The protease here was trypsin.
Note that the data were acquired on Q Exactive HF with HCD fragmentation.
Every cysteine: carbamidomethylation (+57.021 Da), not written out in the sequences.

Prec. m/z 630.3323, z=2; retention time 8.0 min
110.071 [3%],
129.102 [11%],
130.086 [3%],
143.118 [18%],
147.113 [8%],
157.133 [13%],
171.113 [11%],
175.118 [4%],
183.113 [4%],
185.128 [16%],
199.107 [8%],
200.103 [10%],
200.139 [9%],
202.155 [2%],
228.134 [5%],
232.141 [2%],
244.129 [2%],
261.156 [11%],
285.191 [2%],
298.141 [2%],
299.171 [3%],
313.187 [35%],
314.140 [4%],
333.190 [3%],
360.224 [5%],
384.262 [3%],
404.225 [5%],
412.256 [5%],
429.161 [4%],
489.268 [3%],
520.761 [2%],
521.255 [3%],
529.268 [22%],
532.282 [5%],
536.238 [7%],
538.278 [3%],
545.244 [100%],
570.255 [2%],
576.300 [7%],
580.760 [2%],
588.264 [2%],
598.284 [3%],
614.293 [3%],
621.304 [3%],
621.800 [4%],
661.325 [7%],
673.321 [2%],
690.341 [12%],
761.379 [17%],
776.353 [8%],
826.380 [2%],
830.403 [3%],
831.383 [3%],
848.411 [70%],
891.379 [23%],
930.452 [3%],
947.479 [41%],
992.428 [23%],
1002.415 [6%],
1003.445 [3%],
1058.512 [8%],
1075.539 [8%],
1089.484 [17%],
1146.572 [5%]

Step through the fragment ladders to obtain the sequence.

The neutral mass of the precursor (m/z 630.3323, 2+) is 1258.650 Da.

y ions in order from the C-terminus, measured from water plus a proton (19.018):
y1 147.113: +128.095 = K
y2 261.156: +114.043 = N
y3 360.224: +99.068 = V
y4 489.268: +129.044 = E
y5 576.300: +87.032 = S
y6 690.341: +114.041 = N
y7 761.379: +71.038 = A
y8 848.411: +87.032 = S
y9 947.479: +99.068 = V
y10 1075.539: +128.060 = Q
y11 1146.572: +71.033 = A
MH+ exceeds the last y ion by 113.09, corresponding to L/I

b series read N-terminus first; origin at a proton (1.007):
b2 185.128: +184.121 = possibly A + L/I (order not shown)
b3 313.187: +128.059 = Q
b4 412.256: +99.069 = V

The assignment is LAQVSANSEVNK, and calculation gives its mass as 1258.652 Da. The steps do not tell L from I, so the letters chosen there are not shown by the ladders.

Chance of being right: 0.99
Fragment ions: 848.41 y8; 947.48 y9; 313.19 b3; 529.27 y10-H2O++; 761.38 y7; 185.13 b2; 157.13 a2; 690.34 y6; 261.16 y2; 129.10 y1-H2O; 200.10 internal AQ; 200.14 internal QV-CO; 1058.51 y10-NH3; 1075.54 y10; 147.11 y1; 576.30 y5; 228.13 internal QV; 412.26 b4; 1146.57 y11; 360.22 y3; 489.27 y4; 831.38 y8-NH3; 538.28 y10++; 384.26 a4; 299.17 internal AQV; 830.40 y8-H2O; 130.09 y1-NH3; 930.45 y9-NH3; 285.19 a3; 673.32 y6-NH3; 244.13 y2-NH3